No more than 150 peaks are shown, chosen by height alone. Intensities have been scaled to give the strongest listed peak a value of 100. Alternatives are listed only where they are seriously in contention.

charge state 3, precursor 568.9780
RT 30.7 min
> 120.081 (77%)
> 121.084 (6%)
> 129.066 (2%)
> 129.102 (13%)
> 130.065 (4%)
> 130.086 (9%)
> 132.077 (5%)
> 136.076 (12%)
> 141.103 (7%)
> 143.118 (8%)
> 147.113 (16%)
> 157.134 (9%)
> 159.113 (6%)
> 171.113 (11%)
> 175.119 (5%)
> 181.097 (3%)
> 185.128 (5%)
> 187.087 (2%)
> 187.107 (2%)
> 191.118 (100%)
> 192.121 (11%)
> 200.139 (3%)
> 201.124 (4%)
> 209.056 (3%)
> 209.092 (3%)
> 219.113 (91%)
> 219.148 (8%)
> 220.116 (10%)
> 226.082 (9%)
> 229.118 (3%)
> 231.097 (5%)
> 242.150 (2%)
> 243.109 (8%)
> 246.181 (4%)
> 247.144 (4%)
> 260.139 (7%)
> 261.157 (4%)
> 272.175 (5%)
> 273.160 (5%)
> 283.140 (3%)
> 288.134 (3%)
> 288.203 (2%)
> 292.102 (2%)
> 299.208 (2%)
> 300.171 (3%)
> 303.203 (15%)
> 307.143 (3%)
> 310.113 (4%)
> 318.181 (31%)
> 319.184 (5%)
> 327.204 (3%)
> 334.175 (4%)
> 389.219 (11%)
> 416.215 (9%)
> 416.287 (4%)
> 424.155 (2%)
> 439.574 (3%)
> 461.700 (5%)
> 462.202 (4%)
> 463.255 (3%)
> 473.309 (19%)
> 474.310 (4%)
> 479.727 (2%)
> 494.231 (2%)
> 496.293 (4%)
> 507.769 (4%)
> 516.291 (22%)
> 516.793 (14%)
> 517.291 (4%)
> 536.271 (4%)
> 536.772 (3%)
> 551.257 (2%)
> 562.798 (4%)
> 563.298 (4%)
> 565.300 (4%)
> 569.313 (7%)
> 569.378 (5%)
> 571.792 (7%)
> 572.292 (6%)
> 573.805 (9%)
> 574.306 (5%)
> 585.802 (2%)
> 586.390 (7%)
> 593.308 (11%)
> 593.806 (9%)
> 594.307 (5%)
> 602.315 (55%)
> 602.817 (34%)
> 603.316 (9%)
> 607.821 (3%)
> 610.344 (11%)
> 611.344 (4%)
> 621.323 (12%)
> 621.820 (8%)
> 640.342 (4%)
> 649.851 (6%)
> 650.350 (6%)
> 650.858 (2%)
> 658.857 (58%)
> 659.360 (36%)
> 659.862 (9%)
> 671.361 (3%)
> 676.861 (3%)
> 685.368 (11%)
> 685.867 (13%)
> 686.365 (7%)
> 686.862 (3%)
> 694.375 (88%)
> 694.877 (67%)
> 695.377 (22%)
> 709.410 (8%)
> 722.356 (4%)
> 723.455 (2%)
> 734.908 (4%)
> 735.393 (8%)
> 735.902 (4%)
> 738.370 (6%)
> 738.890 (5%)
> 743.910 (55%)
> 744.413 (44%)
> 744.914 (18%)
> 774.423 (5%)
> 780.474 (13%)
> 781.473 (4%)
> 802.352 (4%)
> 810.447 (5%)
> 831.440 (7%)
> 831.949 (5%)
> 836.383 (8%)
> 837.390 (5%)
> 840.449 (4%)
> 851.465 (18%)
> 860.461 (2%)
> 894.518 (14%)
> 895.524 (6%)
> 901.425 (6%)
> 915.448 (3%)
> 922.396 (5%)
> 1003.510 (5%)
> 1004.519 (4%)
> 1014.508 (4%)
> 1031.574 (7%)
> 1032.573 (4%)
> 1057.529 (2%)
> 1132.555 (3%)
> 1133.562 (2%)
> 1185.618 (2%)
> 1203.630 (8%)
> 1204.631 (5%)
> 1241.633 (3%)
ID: AFVAIGDHNGHIGLGVK 0.99
Modified residues: none; Molecular formula: C77H121N23O21; Monoisotopic mass: 1703.9107 Da; Precursor error: +0.8 ppm
Annotated peaks:
y1 +K: 147.11
y2 +V: 246.18
y3 +G: 303.20
y4 +L: 416.29
y5 +G: 473.31
y6 +I: 586.39
y7 +H: 723.46
y8 +G: 780.47
y9 +N: 894.52
y10 +H: 1031.57
y10^2+: 516.29
y11^2+ +D: 573.81
y12 +G: 1203.63
y12^2+: 602.32
y13^2+ +I: 658.86
y14^2+ +A: 694.38
y14^3+: 463.26
y15^2+ +V: 743.91
b2 +AF: 219.11
b3 +V: 318.18
b4 +A: 389.22
y1-H2O: 129.10
y1-NH3: 130.09
y12-H2O: 1185.62
y12-H2O^2+: 593.31
y13-H2O^2+: 649.85
y13-NH3^2+: 650.35
y14-H2O^2+: 685.37
y14-NH3^2+: 685.87
y15-H2O^2+: 734.91
y15-NH3^2+: 735.39
b3-H2O: 300.17
a2: 191.12
precursor-NH3^3+: 563.30
VA-CO internal: 143.12
AI-CO internal: 157.13
VA internal: 171.11
AI internal: 185.13
FV-CO internal: 219.15
AIG internal: 242.15
FV internal: 247.14
GDH internal: 310.11
GLGV internal: 327.20
GDHN internal: 424.16
imm F: 120.08
imm F 13C: 121.08
a2 13C: 192.12
b2 13C: 220.12
b3 13C: 319.18
y5 13C: 474.31
y10^2+ 13C: 516.79
y10^2+ 13C2: 517.29
y11^2+ 13C: 574.31
y12-H2O^2+ 13C: 593.81
y12-H2O^2+ 13C2: 594.31
y12^2+ 13C: 602.82
y12^2+ 13C2: 603.32
y13-NH3^2+ 13C: 650.86
y13^2+ 13C: 659.36
y13^2+ 13C2: 659.86
y14-NH3^2+ 13C: 686.37
y14-NH3^2+ 13C2: 686.86
y14^2+ 13C: 694.88
y14^2+ 13C2: 695.38
y15^2+ 13C: 744.41
y15^2+ 13C2: 744.91
y8 13C: 781.47
y9 13C: 895.52
y10 13C: 1032.57
y12 13C: 1204.63

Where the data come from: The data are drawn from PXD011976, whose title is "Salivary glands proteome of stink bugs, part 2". The sample was prepared from Nezara viridula. Conditions of this sample: material: salivary glands; sex and stage: mature female; extract: soluble protein extract, trypsin digest. The digest was prepared with trypsin. What were the spectra measured on? Q Exactive Plus.